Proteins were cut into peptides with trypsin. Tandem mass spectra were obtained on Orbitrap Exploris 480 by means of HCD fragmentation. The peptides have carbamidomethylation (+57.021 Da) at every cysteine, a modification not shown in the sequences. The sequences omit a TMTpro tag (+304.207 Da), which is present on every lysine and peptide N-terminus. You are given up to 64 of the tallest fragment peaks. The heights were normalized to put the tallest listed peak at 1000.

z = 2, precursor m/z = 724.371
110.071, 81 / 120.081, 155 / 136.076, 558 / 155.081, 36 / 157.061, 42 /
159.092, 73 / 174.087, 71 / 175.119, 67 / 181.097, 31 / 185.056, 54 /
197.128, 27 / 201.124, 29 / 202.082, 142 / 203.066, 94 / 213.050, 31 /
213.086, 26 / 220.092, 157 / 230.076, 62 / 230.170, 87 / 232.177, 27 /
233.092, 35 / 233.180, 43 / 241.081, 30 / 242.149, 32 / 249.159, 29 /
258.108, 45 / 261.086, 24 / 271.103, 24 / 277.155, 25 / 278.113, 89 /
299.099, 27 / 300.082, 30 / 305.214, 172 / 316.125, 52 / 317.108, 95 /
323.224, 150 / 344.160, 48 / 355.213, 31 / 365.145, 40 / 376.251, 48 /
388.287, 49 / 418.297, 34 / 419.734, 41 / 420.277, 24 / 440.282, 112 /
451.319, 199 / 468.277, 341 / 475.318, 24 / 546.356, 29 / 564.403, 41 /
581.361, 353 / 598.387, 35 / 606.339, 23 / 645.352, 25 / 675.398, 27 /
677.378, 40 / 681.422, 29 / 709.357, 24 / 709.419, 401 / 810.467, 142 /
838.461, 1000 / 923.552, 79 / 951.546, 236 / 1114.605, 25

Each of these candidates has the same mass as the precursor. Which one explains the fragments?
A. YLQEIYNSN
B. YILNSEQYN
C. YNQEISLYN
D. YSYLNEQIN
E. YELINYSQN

A: YLQEIYNSN. Compare the matched b and y ions: 7 for A, 2 for B, 1 for C, 1 for D and 1 for E.

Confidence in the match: 0.99
Ions assigned:
ion	m/z
b4	838.461
immonium Y	136.076
b3	709.419
b2	581.361
b1	468.277
b5	951.546
whole tag	305.214
y2	220.092
y2-H2O	202.082
a4	810.467
a1	440.282
y3-NH3	317.108
y2-NH3	203.066
YN internal	278.113
a5	923.552
y3-H2O	316.125
QE internal	258.108
YNS internal	365.145
LQ internal	242.149
a3	681.422
IY-CO internal	249.159
IY internal	277.155
b6	1114.605